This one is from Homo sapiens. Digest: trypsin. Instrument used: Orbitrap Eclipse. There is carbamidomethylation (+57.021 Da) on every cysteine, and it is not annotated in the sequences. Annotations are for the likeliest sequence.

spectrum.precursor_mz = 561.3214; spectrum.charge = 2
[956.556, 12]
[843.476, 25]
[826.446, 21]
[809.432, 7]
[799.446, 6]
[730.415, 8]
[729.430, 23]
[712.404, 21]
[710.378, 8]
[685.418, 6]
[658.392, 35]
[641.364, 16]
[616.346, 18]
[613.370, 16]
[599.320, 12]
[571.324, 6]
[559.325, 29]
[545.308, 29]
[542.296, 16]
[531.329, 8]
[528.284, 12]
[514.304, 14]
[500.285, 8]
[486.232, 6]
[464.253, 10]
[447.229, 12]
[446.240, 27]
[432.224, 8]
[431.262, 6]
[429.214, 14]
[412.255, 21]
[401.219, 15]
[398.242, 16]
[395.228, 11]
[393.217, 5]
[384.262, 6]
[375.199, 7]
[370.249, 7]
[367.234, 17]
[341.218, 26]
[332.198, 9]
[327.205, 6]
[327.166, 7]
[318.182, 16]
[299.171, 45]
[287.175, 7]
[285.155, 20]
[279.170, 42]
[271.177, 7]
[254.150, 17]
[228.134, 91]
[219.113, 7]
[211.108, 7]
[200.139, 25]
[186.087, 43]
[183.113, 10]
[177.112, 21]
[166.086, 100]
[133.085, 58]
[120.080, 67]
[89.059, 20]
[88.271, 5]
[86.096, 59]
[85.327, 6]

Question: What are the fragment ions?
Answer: 166.09 [y_1 +F], 279.17 [y_2 +L], 393.22 [y_3 +N], 464.25 [y_4 +A], 228.13 [b_2 +LN], 341.22 [b_3 +L], 412.26 [b_4 +A], 559.33 [b_5 +F], 658.39 [b_6 +V], 729.43 [b_7 +A], 843.48 [b_8 +N], 956.56 [b_9 +L], 446.24 [y_4-18], 447.23 [y_4-17], 211.11 [b_2-17], 395.23 [b_4-17], 542.30 [b_5-17], 641.36 [b_6-17], 712.40 [b_7-17], 826.45 [b_8-17], 200.14 [a_2], 384.26 [a_4], 531.33 [a_5], 186.09 [AN internal], 219.11 [AF internal], 285.16 [VAN internal], 299.17 [NLA internal], 318.18 [AFV internal], 332.20 [LAF internal], 398.24 [VANL internal], 431.26 [LAFV internal], 432.22 [FVAN internal], 86.10 [immonium L/I], 120.08 [immonium F]

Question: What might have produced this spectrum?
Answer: LNLAFVANLF
Assignment confidence: very high, 98%

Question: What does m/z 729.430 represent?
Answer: The peak at m/z 729.430 is assigned to b_7, which represents the first 7 residues (LNLAFVA), charge 1+.

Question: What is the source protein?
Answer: Plastin-1 (PLS1, Q14651), residues 363 to 372 (not unique: other genes encoding it, 1).

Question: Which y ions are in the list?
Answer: y1, y2, y3 and y4.